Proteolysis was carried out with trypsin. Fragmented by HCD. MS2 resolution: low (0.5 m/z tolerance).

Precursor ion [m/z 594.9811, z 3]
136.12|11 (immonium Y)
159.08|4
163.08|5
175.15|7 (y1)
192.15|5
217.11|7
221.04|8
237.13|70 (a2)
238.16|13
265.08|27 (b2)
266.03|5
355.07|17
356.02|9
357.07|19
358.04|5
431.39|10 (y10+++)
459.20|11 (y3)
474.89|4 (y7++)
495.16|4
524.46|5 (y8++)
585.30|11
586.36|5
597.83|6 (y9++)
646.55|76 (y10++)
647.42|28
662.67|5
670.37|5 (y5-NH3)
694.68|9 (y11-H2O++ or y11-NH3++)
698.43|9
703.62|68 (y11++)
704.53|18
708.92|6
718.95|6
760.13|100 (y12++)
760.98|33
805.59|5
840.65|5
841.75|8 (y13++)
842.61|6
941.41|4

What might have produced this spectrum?
TYINPFVNFLDQRR (confidence 0.99)

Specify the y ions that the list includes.
y1, y3, y7, y8, y9, y10, y11, y12 and y13.

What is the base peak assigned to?
For m/z 760.13, the assignment is y12++: the last 12 residues (INPFVNFLDQRR), charge 2+.

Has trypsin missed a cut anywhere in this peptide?
1 found, after R13.

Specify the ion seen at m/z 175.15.
The peak at m/z 175.15 belongs to y1, i.e. the last residue (R), charge 1+.